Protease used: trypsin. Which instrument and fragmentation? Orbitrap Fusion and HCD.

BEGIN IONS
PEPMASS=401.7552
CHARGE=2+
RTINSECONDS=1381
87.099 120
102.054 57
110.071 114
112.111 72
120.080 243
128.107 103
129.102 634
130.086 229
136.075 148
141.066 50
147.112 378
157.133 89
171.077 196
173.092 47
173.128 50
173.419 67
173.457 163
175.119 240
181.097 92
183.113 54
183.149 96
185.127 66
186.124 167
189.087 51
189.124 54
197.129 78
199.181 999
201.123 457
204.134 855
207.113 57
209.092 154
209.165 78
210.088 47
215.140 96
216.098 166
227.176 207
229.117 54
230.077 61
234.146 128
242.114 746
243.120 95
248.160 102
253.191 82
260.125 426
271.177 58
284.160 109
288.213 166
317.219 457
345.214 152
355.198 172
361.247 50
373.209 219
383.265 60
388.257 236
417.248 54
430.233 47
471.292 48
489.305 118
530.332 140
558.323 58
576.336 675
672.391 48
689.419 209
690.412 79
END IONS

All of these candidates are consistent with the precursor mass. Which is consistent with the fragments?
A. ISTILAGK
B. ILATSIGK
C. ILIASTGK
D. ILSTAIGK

Final answer: D, ILSTAIGK.

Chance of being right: 99%
Annotated peaks: 129.102 y1-H2O, 130.086 y1-NH3, 147.112 y1, 157.133 internal AI-CO, 171.077 internal ST-H2O, 173.092 internal TA, 173.128 internal LS-CO, 183.113 internal LS-H2O, 185.127 internal AI, 186.124 y2-H2O, 189.087 internal ST, 199.181 a2, 201.123 internal LS, 204.134 y2, 209.165 b2-H2O, 227.176 b2, 242.114 internal STA-H2O, 260.125 internal STA, 317.219 y3, 345.214 y7^2, 373.209 internal LSTA, 388.257 y4, 471.292 y5-H2O, 489.305 y5, 558.323 y6-H2O, 576.336 y6, 672.391 y7-NH3, 689.419 y7